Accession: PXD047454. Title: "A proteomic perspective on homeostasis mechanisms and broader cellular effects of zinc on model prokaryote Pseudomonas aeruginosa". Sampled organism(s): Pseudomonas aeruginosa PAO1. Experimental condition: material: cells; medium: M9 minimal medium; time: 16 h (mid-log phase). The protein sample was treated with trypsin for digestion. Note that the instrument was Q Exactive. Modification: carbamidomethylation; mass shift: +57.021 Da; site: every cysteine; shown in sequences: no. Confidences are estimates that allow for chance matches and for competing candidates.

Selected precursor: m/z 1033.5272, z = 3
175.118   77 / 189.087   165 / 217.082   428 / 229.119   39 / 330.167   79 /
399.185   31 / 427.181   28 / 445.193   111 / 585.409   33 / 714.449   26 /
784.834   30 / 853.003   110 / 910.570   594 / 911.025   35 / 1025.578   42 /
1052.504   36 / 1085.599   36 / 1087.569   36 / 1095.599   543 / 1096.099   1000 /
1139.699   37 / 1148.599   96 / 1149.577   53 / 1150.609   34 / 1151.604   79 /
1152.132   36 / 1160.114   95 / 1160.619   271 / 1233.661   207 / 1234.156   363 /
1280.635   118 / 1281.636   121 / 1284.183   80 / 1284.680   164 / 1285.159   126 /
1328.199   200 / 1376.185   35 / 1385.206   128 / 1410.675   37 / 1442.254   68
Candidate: SELDSTFEPCLDRPLAEIDPVELAILR [0.90]
Matched intensity: 75%; Cleavages seen: 12 of 26; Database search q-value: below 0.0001; From protein: Transcription antitermination protein NusB (nusB, Q9HWX6); Location: 75-101; Precursor neutral mass: 3097.560 Da; Residues the ladder does not order: S1-E2, P9-D12, R13-D19, P20-V21, L23-L26
Assigned peaks: {"y(19)^2+i": 1096.099, "y(8)": 910.570, "y(19)^2": 1095.599, "b(2)": 217.082, "y(21)^2+i": 1234.156, "y(21)^2": 1233.661, "a(2)": 189.087, "y(22)^2+i": 1284.680, "y(24)^2": 1385.206, "b(4)": 445.193, "y(15)^2": 853.003, "y(20)^2": 1160.114, "y(22)^2": 1284.183, "b(3)": 330.167, "y(20)-17^2": 1151.604, "y(1)": 175.118, "internal LD": 229.119, "y(5)": 585.409, "b(4)-18": 427.181, "y(6)": 714.449}